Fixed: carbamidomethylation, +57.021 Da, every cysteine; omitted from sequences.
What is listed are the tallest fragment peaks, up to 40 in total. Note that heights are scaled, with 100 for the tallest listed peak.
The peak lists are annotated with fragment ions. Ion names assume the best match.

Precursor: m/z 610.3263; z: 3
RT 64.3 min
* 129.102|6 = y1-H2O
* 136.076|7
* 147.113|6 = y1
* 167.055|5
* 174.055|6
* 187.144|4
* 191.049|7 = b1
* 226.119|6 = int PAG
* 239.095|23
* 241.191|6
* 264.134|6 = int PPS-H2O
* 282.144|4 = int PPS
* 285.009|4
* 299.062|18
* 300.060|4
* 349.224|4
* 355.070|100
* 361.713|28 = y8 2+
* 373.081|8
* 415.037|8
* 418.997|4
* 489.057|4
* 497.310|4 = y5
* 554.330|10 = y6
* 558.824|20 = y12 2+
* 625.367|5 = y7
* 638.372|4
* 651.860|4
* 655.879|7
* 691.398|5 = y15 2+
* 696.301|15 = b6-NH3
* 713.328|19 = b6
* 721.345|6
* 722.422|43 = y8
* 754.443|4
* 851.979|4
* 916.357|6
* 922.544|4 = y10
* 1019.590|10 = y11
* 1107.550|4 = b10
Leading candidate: (carb)-M(ox)EKPPAPPSLPAGPPGVK
Probability correct: 99%
Modifications: carbamylation on the N-terminus and oxidation on M1; Formula: C82H133N21O24S; Calculated monoisotopic mass: 1827.9553 Da; Mass error: +1.0 ppm; Bonds covered: 10 of 17; Protein match: Splicing factor 3A subunit 2 (SF3A2, Q15428); Location: 214-231; Taxon: Homo sapiens; Observed mass: 1827.957 Da; Order taken from the database: E2-K3, P4-A6, S9-L10, P14-V17

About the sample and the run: The sample derives from Homo sapiens. Recorded for this sample: strain: U2OS; treatment: untreated; time: 0 h; extract: His10-SUMO-2 conjugate purification (denaturing). The peptides come from proteins digested with trypsin. The peptide ions were fragmented by HCD.